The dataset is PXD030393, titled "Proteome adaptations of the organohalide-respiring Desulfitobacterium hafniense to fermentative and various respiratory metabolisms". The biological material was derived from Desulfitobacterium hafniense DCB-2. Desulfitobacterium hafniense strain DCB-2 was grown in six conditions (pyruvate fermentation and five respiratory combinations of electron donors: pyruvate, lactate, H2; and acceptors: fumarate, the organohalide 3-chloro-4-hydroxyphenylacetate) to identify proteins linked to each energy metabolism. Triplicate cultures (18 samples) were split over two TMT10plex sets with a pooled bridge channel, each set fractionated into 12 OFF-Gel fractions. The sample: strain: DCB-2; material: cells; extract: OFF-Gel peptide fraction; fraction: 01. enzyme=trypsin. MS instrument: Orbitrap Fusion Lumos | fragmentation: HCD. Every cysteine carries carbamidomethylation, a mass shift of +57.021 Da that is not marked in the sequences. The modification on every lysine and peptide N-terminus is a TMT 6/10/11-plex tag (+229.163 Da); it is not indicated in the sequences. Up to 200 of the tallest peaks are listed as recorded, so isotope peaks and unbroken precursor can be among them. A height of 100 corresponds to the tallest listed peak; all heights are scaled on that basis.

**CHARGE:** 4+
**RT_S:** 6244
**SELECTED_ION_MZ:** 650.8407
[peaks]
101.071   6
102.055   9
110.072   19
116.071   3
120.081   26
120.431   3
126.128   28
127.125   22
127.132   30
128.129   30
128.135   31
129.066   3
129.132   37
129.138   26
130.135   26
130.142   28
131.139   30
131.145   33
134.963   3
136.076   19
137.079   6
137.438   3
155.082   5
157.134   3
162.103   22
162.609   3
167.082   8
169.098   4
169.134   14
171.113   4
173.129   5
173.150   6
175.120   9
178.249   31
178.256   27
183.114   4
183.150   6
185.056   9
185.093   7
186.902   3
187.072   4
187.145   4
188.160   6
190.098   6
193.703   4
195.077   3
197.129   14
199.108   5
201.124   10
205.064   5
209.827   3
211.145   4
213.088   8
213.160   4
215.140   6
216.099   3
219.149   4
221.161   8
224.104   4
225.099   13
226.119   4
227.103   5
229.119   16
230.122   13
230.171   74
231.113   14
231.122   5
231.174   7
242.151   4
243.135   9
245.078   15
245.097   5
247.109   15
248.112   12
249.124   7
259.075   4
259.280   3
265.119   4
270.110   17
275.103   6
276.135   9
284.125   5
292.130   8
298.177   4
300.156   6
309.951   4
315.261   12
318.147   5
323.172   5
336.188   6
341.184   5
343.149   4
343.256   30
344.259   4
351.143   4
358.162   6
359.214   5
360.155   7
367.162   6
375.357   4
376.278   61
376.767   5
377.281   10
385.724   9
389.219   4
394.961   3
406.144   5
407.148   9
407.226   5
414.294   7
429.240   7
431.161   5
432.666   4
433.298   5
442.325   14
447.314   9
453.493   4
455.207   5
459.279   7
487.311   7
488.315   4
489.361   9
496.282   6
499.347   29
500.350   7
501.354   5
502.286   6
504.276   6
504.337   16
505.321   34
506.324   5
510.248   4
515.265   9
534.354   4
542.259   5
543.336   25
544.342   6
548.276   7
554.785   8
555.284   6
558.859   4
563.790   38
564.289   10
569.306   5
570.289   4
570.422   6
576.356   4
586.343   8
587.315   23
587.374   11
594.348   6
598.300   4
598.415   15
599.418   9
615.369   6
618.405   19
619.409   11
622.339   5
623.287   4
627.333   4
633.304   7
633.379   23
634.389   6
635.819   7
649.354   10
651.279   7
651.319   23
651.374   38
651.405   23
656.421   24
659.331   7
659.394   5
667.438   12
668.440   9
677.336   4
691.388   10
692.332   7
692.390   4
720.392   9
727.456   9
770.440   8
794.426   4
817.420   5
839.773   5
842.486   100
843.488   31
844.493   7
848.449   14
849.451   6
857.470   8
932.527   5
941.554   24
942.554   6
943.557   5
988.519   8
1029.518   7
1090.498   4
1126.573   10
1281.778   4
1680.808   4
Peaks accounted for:
  376.278 y1
  504.337 y2
  633.379 y3
  770.440 y4
  385.724 y4²⁺
  857.470 y5
  429.240 y5²⁺
  1029.518 y7
  515.265 y7²⁺
  1126.573 y8
  563.790 y8²⁺
  635.819 y10²⁺
  343.256 b1
  414.294 b2
  543.336 b3
  656.421 b4
  727.456 b5
  842.486 b6
  941.554 b7
  487.311 y2-NH3
  615.369 y3-H2O
  554.785 y8-H2O²⁺
  598.300 y9-H2O²⁺
  315.261 a1
  270.110 int PGD
  300.156 int LAD
  101.071 immonium Q
  102.055 immonium E
  110.072 immonium H
  230.171 tag ion
  126.128 reporter
  127.125 reporter
  127.132 reporter
  128.129 reporter
  128.135 reporter
  129.132 reporter
  129.138 reporter
  130.135 reporter
  130.142 reporter
  131.139 reporter
  131.145 reporter
  231.174 tag ion+i
  344.259 b1+i
  377.281 y1+i
  488.315 y2-NH3+i
  544.342 b3+i
  555.284 y8-H2O²⁺+i
  564.289 y8²⁺+i
  843.488 b6+i
  844.493 b6+2i
  942.554 b7+i
  943.557 b7+2i
Proposed sequence: LAELADVLEM[Oxidation]GSPGDSHEQK
Match confidence: 0.99
Bonds covered: 15 of 19
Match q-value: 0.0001
Taxon: Desulfitobacterium hafniense